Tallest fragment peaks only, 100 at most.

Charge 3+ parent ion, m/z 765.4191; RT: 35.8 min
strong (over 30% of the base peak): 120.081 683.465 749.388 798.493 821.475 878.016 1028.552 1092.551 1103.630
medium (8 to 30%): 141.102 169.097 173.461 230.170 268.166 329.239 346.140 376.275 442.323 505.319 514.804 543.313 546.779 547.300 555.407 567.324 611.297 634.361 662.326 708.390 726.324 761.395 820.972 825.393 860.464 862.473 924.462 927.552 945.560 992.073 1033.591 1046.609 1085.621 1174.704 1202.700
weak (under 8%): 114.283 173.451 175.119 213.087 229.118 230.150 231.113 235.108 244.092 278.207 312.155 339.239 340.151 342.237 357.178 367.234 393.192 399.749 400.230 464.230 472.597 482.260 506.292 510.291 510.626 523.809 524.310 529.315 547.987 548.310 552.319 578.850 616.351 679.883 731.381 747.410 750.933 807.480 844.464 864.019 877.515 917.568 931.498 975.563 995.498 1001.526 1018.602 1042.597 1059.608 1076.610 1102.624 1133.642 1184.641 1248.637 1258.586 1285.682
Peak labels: y1 +R 175.119, y3 +AM[Oxidation] 393.192, y4 +A 464.230, y5 +F 611.297, y6 +D 726.324, y7 +V 825.393, y8 +V 924.462, y9 +A 995.498, y10 +P 1092.551, y10++ 546.779, y12 +GV 1248.637, b1 +[TMT6plex]-V 329.239, b2 +I 442.323, b3 +L 555.407, b4 +Q 683.465, b5 +D 798.493, b6 +F 945.560, b7 +T 1046.609, b8 +G 1103.630, b9 +V 1202.700, y4-CH4SO 400.230, y5-CH4SO 547.300, y6-CH4SO 662.326, y7-CH4SO 761.395, y8-CH4SO 860.464, y9-CH4SO 931.498, y10-CH4SO 1028.552, y12-CH4SO 1184.641, y13-CH4SO 1285.682, b6-H2O 927.552, b8-H2O 1085.621, a6 917.568, a9 1174.704, int VPA 268.166, int LQD 357.178, int VPAV 367.234, int PAVVD 482.260, F immonium 120.081, tag ion 230.170
Candidate peptides:
  [TMT6plex]-VILQDFTGVPAVVDFAAM[Oxidation]R, 0.99
Mass error: +0.5 ppm
Matched intensity: 57%
Backbone bonds with an ion: 17 of 18
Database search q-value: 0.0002
Residues whose order the peaks leave open: A17-M18

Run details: Sample species: Homo sapiens. Experimental condition: material: sperm from semen; clinical group: normal. Protease used: trypsin. Precursors were fragmented using HCD; instrument: Orbitrap Fusion.